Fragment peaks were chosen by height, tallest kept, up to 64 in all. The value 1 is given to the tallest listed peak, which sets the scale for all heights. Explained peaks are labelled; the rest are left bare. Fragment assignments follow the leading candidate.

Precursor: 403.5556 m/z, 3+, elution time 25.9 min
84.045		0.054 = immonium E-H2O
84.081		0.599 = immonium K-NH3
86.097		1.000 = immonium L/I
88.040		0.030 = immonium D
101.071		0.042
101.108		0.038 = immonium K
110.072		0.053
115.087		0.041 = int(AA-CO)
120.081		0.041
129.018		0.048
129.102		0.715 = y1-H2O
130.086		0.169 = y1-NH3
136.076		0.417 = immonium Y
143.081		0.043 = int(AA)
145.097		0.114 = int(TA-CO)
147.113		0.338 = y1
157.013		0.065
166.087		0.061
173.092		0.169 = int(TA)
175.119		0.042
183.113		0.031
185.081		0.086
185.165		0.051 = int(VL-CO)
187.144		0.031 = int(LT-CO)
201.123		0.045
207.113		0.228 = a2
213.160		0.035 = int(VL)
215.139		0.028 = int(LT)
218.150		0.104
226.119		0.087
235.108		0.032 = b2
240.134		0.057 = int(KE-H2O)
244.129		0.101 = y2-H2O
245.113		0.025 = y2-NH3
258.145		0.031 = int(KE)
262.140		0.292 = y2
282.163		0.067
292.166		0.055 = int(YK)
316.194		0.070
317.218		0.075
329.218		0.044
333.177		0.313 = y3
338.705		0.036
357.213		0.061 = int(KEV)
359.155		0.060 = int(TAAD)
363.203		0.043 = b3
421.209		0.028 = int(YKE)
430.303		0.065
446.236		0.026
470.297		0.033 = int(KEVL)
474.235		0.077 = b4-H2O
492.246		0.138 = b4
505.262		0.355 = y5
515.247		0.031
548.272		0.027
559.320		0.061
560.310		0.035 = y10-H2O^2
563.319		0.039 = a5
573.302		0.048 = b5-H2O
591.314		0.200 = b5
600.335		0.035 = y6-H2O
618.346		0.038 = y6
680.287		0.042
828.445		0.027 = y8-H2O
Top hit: AYKEVLTAADK [firm]
PTMs: none
Matched intensity: 83%
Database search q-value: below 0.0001
Protein's organism: Dicentrarchus labrax
Neutral mass: 1207.645 Da

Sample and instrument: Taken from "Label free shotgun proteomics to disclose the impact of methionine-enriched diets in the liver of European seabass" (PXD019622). The sample is from Dicentrarchus labrax. Sample conditions: material: liver; time: 85 days of feeding. The protease used was trypsin. Instrument: Q Exactive.